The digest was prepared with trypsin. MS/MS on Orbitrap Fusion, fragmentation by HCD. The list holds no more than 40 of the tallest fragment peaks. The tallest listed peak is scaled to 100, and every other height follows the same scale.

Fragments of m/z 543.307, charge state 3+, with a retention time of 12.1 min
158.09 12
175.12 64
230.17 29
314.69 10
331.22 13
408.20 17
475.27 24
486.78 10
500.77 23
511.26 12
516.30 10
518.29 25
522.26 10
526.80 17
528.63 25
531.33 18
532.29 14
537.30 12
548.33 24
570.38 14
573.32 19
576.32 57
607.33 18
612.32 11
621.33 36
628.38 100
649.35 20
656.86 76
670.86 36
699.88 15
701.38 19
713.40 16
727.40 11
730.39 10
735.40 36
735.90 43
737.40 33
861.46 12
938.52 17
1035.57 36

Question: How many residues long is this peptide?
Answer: Residue count: 14.

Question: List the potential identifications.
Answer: [TMT6plex]-TSGTPGNRPGSVIR 99%

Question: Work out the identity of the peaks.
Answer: {"628.38": "y6+", "175.12": "y1+", "576.32": "b4+", "621.33": "b11++", "670.86": "b12++", "1035.57": "y10-NH3+", "230.17": "cleaved tag", "518.29": "y10-NH3++", "475.27": "b3+", "548.33": "a4+", "500.77": "b8++", "649.35": "y13++", "531.33": "y5+", "938.52": "y9-NH3+", "526.80": "y10++", "331.22": "b1+", "537.30": "p-H2O+++", "158.09": "y1-NH3+", "727.40": "b13++", "612.32": "b11-H2O++", "730.39": "b6+", "314.69": "y6++"}

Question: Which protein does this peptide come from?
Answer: C-Jun-amino-terminal kinase-interacting protein 4 (Spag9, A0A0G2K6E8), residues 1195 to 1208.

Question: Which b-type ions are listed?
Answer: b1, b3, b4, b6, b8, b11, b12 and b13.